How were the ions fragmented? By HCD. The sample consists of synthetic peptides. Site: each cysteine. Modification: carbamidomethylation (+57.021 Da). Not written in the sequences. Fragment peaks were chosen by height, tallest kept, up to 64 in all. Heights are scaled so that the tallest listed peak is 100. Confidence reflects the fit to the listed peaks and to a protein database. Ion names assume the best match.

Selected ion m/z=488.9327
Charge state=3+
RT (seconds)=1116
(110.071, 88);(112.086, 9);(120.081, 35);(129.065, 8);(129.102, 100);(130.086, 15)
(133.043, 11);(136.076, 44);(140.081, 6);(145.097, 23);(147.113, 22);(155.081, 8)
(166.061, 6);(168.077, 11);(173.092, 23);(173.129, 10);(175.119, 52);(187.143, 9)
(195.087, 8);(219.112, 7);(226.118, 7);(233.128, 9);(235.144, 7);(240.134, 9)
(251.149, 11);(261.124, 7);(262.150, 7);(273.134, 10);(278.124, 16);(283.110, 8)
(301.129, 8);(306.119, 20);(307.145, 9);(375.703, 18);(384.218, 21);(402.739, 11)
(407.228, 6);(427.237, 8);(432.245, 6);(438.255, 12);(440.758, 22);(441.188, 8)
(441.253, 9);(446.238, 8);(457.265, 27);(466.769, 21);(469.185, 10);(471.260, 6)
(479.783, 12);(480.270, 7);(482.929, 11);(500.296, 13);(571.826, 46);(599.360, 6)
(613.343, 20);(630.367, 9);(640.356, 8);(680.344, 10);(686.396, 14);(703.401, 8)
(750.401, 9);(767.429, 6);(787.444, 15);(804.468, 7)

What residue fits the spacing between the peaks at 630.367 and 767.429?
A gap of 137.062 fits histidine (H), residue mass 137.059.

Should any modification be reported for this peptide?
None.

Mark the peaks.
H immonium at 110.071, y1 at 175.119, y9^2 at 571.826, Y immonium at 136.076, y7^2 at 440.758, y6^2 at 384.218, b3-17 at 306.119, y5-17 at 613.343, y6-17^2 at 375.703, b2-18 at 168.077, IH internal at 251.149, prec-18^3 at 482.929, b4-17 at 469.185, HY-28 internal at 273.134, y5 at 630.367, y6-17 at 750.401, R-17 immonium at 112.086, y10^3 at 427.237, HY internal at 301.129, GH internal at 195.087, y10^2 at 640.356, y7-17^2 at 432.245, y6 at 767.429

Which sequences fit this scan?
{"QGHYVIHGERLR": "confident"}